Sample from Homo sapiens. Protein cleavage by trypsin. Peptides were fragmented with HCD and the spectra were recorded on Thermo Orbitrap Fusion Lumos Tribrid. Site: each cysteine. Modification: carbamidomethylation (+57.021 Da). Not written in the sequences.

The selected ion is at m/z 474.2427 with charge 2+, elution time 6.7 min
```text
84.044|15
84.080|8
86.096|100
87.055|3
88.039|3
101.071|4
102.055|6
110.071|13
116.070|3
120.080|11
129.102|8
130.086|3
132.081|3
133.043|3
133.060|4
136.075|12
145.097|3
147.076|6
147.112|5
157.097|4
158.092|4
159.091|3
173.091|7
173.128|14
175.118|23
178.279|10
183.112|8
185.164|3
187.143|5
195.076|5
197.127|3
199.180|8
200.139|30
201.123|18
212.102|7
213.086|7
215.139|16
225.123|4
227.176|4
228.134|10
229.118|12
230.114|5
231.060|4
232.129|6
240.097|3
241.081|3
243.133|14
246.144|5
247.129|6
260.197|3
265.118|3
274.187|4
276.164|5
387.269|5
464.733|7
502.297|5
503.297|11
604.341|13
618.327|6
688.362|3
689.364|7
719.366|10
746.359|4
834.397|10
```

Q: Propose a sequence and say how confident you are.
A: IDDTNITR
Assignment confidence: very strong, 99%

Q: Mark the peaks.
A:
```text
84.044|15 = unknown
84.080|8 = unknown
86.096|100 = imm L/I
87.055|3 = imm N
88.039|3 = imm D
101.071|4 = unknown
102.055|6 = unknown
110.071|13 = unknown
116.070|3 = unknown
120.080|11 = unknown
129.102|8 = unknown
130.086|3 = unknown
132.081|3 = unknown
133.043|3 = unknown
133.060|4 = unknown
136.075|12 = unknown
145.097|3 = unknown
147.076|6 = unknown
147.112|5 = unknown
157.097|4 = unknown
158.092|4 = y1-NH3
159.091|3 = unknown
173.091|7 = unknown
173.128|14 = unknown
175.118|23 = y1
178.279|10 = unknown
183.112|8 = unknown
185.164|3 = unknown
187.143|5 = unknown
195.076|5 = unknown
197.127|3 = unknown
199.180|8 = unknown
200.139|30 = unknown
201.123|18 = a2
212.102|7 = unknown
213.086|7 = unknown
215.139|16 = unknown
225.123|4 = unknown
227.176|4 = unknown
228.134|10 = unknown
229.118|12 = b2
230.114|5 = unknown
231.060|4 = unknown
232.129|6 = unknown
240.097|3 = unknown
241.081|3 = unknown
243.133|14 = unknown
246.144|5 = unknown
247.129|6 = unknown
260.197|3 = unknown
265.118|3 = unknown
274.187|4 = unknown
276.164|5 = y2
387.269|5 = unknown
464.733|7 = unknown
502.297|5 = unknown
503.297|11 = y4
604.341|13 = y5
618.327|6 = unknown
688.362|3 = unknown
689.364|7 = unknown
719.366|10 = y6
746.359|4 = unknown
834.397|10 = y7
```